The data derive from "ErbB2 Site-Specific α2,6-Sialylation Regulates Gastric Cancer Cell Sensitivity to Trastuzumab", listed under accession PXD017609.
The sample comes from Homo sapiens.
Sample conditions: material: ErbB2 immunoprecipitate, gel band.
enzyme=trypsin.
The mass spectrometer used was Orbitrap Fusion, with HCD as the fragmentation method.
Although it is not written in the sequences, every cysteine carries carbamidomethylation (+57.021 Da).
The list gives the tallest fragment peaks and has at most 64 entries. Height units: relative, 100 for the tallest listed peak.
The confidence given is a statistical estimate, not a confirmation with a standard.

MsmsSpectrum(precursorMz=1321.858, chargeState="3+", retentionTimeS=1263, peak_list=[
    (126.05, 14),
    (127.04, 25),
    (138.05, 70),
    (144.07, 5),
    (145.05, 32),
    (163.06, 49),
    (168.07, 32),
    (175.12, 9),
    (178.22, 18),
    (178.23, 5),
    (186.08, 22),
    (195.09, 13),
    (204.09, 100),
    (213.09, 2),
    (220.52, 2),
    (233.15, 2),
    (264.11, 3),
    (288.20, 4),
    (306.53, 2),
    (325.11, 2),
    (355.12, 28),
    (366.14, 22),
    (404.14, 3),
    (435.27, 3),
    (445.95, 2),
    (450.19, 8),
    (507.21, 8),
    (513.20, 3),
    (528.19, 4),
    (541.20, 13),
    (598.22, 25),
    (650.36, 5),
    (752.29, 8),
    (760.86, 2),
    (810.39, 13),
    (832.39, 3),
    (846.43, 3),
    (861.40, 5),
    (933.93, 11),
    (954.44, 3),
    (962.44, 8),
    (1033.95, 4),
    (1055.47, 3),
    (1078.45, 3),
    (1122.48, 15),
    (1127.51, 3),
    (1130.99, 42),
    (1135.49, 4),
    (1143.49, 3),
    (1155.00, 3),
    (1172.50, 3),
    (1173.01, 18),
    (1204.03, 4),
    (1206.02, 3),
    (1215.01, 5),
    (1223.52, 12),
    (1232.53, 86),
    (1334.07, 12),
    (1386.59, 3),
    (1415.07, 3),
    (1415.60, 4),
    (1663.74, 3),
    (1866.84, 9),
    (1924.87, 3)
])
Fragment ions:
ion	m/z
y1+	175.12
y2+	288.20
y3+	435.27
y5+	650.36
y6+	810.39
y14++	832.39
y17++	1033.95
b2+	195.09
b3+	355.12
b4+	541.20
b5+	598.22
b7+	752.29
b10+	1078.45
a4+	513.20
HexNAc fragment oxonium	138.05
HexNAc fragment oxonium	144.07
HexNAc-2H2O oxonium	168.07
HexNAc-H2O oxonium	186.08
HexNAc oxonium	204.09
HexHexNAc oxonium	366.14
Hex2HexNAc oxonium	528.19
Y0++	1130.99
Y1++	1232.53
Y2++	1334.07
internal CWG	404.14
Assignment: GHCWGPGPTQCVN[Glycan:HexNAc2Hex8]CSQFLR
How sure: good
Molecular formula: C159H247N33O78S3
Calculated mass: 3962.5538 Da
Explained intensity: 63%
Cleavages seen: 11 of 18
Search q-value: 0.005
Taxon: Homo sapiens
Neutral mass: 3962.552 Da
Order not fixed by the main ion series: G1-H2, P6-G7, P8-Q10, C11-N13, S15-Q16